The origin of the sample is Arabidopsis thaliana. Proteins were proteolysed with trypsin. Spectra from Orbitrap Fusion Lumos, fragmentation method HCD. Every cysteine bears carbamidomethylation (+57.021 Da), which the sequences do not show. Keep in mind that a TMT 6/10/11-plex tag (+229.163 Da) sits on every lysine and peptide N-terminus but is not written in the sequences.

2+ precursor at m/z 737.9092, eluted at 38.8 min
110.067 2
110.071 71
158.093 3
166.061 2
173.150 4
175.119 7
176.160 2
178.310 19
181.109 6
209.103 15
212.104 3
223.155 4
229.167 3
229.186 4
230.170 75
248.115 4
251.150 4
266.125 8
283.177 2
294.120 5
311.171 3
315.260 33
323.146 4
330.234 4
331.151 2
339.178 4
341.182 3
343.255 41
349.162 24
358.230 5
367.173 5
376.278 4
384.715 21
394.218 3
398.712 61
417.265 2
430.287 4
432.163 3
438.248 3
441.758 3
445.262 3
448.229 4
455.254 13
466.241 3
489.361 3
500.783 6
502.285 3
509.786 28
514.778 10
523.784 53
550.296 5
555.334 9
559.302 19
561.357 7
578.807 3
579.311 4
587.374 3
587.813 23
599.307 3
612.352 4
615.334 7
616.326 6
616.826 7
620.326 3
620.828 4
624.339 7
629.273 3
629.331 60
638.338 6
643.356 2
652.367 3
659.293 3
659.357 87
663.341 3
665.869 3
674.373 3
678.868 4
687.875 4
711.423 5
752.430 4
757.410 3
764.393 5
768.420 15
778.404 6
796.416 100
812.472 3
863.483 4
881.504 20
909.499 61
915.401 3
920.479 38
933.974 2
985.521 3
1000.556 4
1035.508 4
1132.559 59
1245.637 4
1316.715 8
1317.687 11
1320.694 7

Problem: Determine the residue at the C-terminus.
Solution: The residue is arginine (R).

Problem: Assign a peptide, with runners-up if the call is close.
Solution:
1) LPN[Deamidated]GVTTSAQTR, 99%

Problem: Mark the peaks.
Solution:
- 158.093: y1-NH3
- 175.119: y1
- 230.170: whole tag
- 315.260: a1
- 343.255: b1
- 555.334: b3
- 612.352: b4
- 663.341: y6
- 711.423: b5
- 764.393: y7
- 812.472: b6
- 920.479: y9
- 1000.556: b8
- 1035.508: y10
- 1132.559: y11

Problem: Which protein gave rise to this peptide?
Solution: Ferredoxin--nitrite reductase, chloroplastic (NIR1, Q39161), residues 135 to 146; the same sequence is also encoded elsewhere (other genes: 3).

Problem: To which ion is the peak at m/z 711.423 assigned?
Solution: m/z 711.423 is b5: the first 5 residues (LPNGV), charge 1+.

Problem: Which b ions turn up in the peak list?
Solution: b1, b3, b4, b5, b6 and b8.